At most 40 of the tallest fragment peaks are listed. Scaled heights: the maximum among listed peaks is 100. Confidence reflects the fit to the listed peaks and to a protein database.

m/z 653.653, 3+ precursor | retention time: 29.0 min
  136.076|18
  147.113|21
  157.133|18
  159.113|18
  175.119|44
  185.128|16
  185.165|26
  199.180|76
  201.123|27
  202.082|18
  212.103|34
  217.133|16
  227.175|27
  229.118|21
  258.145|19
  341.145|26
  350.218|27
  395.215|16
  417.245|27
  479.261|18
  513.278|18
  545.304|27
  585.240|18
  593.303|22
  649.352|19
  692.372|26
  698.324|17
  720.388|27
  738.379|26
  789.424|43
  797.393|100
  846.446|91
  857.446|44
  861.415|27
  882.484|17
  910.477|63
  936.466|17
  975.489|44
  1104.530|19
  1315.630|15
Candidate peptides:
* LIDSTNPNEEGPFQLER, confident, 99%
Modified residues: none
Theoretical neutral mass: 1957.9381 Da
Intensity explained: 40%
Backbone bonds with an ion: 10 of 16
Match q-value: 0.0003
From protein: Probable butyrate kinase (buk, B5Y8N0)
Position in protein: 206-222
Taxon: Coprothermobacter proteolyticus
Neutral mass: 1957.937 Da
Peaks accounted for: y7 at 846.45; a2 at 199.18; y8 at 975.49; y1 at 175.12; y6 at 789.42; y4 at 545.30; y3 at 417.25; b2 at 227.18; y5 at 692.37; PNE internal at 341.15; y9 at 1104.53; y6^2 at 395.22; y11 at 1315.63
Probable second peptide in the scan: VIHENFGIVEGLM[+15.9949]TTVHATTATQK, 4+, precursor 654.09. Ions: y1 at 147.11; b3 at 350.22; b4 at 479.26; b5 at 593.30; y6 at 649.35; y7 at 720.39; b7 at 797.39; y8 at 857.45; b8 at 910.48

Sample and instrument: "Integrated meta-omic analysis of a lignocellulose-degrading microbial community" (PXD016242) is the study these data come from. Sample details: organism: SEM1b microbial consortium (Ruminiclostridium thermocellum, Coprothermobacter proteolyticus, Methanothermobacter thermautotrophicus and others); material: cells from culture; medium: spruce cellulose medium; time: 13 h. Proteolysis was carried out with trypsin. Instrument: Q Exactive (fragmentation by HCD).